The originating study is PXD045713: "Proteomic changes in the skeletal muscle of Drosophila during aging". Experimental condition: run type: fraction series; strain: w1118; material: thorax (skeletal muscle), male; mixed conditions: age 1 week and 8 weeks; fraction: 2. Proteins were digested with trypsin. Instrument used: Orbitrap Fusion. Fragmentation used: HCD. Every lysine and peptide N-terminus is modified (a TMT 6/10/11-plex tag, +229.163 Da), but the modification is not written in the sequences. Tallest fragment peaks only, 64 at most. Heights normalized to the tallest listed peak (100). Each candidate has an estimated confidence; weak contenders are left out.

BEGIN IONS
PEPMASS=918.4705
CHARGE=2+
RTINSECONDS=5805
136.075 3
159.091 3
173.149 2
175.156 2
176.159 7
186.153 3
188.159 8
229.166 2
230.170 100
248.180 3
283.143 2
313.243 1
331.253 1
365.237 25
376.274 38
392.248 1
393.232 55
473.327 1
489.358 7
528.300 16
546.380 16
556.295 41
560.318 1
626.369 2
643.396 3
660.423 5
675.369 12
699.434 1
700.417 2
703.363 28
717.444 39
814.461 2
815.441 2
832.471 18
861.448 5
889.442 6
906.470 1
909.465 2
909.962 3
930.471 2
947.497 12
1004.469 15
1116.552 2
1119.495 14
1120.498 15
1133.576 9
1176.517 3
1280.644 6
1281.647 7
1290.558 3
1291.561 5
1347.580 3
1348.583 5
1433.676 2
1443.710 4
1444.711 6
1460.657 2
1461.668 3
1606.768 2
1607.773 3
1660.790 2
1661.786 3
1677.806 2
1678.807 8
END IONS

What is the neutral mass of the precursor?
Multiplying (m/z − 1.00728) by 2 gives a neutral mass of 1834.926 Da.

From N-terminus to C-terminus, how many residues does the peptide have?
Its length is 11 residues.

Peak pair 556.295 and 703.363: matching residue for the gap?
It works out to 147.068, which fits phenylalanine (F) (residue mass 147.068).

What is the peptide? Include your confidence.
YYFWDDGNGLK
Conf.: firm, 99%

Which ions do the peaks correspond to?
136.08 [imm Y], 159.09 [imm W], 230.17 [intact tag], 365.24 [a1], 376.27 [y1], 393.23 [b1], 489.36 [y2], 528.30 [a2], 546.38 [y3], 556.30 [b2], 643.40 [y4-17], 660.42 [y4], 675.37 [a3], 700.42 [y5-17], 703.36 [b3], 717.44 [y5], 814.46 [y6-18], 815.44 [y6-17], 832.47 [y6], 861.45 [a4], 889.44 [b4], 909.47 [prec-18^2], 909.96 [prec-17^2], 930.47 [y7-17], 947.50 [y7], 1004.47 [b5], 1116.55 [y8-17], 1119.50 [b6], 1120.50 [b6 iso1], 1133.58 [y8], 1176.52 [b7], 1280.64 [y9], 1281.65 [y9 iso1], 1290.56 [b8], 1347.58 [b9], 1348.58 [b9 iso1], 1443.71 [y10], 1444.71 [y10 iso1], 1460.66 [b10], 1461.67 [b10 iso1]

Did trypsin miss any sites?
No missed sites.

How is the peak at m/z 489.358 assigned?
That peak, m/z 489.358, is y2: the last 2 residues (LK), charge 1+.

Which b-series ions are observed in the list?
b1, b2, b3, b4, b5, b6, b7, b8, b9 and b10.

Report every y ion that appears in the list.
y1, y2, y3, y4, y5, y6, y7, y8, y9 and y10.